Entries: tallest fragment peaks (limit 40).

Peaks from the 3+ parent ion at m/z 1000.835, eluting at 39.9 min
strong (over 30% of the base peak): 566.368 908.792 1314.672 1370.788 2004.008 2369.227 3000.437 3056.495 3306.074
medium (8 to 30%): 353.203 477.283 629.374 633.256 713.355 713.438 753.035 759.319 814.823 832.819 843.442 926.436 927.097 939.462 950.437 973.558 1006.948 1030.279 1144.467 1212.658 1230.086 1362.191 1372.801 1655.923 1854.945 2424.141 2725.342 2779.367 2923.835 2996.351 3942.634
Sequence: (cam)-YGPPC(cam)PSC(cam)PAPEFLGGPSVFLFPPKPK [0.30]
Measured neutral mass: 2999.483 Da
Peak labels:
y5: 566.37
y6: 713.44
b10: 1144.47
y25++: 1362.19
y13: 1370.79
y22: 2369.23

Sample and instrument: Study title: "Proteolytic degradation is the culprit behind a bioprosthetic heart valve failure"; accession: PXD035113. Sample: Homo sapiens. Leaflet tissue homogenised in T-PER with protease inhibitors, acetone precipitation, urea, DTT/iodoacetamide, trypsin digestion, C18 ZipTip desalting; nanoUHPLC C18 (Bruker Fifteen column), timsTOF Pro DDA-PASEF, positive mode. enzyme=trypsin.